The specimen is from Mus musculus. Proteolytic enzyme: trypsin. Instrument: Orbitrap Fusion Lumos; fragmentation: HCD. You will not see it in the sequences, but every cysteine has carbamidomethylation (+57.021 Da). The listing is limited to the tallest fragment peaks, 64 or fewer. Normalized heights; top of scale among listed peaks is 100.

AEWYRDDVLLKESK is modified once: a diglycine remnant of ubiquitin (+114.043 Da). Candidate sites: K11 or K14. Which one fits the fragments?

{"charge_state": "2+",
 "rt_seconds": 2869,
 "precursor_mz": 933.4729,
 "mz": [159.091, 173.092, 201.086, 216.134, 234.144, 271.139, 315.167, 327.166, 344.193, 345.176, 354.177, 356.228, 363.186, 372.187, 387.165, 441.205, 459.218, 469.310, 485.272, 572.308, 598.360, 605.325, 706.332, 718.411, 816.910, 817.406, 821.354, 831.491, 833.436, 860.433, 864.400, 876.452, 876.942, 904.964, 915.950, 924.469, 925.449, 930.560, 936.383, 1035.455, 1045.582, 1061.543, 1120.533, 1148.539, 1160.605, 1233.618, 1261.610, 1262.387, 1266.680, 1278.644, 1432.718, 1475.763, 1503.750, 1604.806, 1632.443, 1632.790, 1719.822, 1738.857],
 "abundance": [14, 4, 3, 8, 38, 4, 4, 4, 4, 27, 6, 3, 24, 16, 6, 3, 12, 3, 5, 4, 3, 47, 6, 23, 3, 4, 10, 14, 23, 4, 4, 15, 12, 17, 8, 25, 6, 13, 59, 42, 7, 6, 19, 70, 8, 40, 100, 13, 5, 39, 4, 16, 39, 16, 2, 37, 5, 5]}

Putting the modification on K11 matches y2 at 234.144, b11 at 1503.750 and b12 at 1632.790; putting it on K14 does not. Result: site K11, AEWYRDDVLLK(gg)ESK.

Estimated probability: 99%
Annotated peaks:
* 234.14 = y2
* 363.19 = y3
* 605.33 = y4
* 718.41 = y5
* 831.49 = y6
* 930.56 = y7
* 1045.58 = y8
* 1160.61 = y9
* 833.44 = y12 2+
* 201.09 = b2
* 387.17 = b3
* 706.33 = b5
* 821.35 = b6
* 936.38 = b7
* 1035.46 = b8
* 1148.54 = b9
* 1261.61 = b10
* 1503.75 = b11
* 1632.79 = b12
* 816.91 = b12 2+
* 1719.82 = b13
* 860.43 = b13 2+
* 216.13 = y2-H2O
* 345.18 = y3-H2O
* 572.31 = y9-NH3 2+
* 173.09 = a2
* 1120.53 = a9
* 1233.62 = a10
* 1475.76 = a11
* 1604.81 = a12
* 924.47 = p-H2O 2+
* 344.19 = int. K(gg)E-CO
* 354.18 = int. K(gg)E-H2O
* 356.23 = int. LK(gg)
* 372.19 = int. K(gg)E
* 441.21 = int. K(gg)ES-H2O
* 459.22 = int. K(gg)ES
* 469.31 = int. LLK(gg)
* 485.27 = int. LK(gg)E
* 159.09 = immonium W
* 817.41 = b12 2+ M+1